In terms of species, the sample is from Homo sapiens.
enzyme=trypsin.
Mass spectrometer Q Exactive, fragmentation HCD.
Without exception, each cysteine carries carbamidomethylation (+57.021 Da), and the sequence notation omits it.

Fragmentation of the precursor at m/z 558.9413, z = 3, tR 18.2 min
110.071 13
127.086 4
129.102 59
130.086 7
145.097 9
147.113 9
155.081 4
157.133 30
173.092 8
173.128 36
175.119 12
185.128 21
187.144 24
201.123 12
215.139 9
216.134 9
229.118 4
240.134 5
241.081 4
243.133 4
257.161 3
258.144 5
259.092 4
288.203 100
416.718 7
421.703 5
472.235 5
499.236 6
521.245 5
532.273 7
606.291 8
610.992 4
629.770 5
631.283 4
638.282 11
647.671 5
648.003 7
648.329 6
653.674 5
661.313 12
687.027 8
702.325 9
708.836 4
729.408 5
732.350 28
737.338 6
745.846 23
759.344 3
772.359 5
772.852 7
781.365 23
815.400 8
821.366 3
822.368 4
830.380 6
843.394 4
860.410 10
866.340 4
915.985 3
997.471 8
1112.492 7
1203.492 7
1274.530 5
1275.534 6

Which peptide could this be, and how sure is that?
IASKYDHQAEEDLR - 0.99

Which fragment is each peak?
110.071 imm(H), 157.133 a_2+, 175.119 y_1+, 185.128 b_2+, 201.123 DL-CO internal, 216.134 SK internal, 229.118 DL internal, 241.081 EE-H2O internal, 259.092 EE internal, 288.203 y_2+, 421.703 y_7-H2O++, 472.235 b_8++, 499.236 y_8++, 521.245 y_13+++, 532.273 y_4+, 629.770 y_10-NH3++, 638.282 y_10++, 661.313 y_5+, 702.325 y_11++, 732.350 y_6+, 737.338 y_12-NH3++, 745.846 y_12++, 772.359 y_13-H2O++, 772.852 y_13-NH3++, 781.365 y_13++, 815.400 b_7+, 860.410 y_7+, 997.471 y_8+, 1112.492 y_9+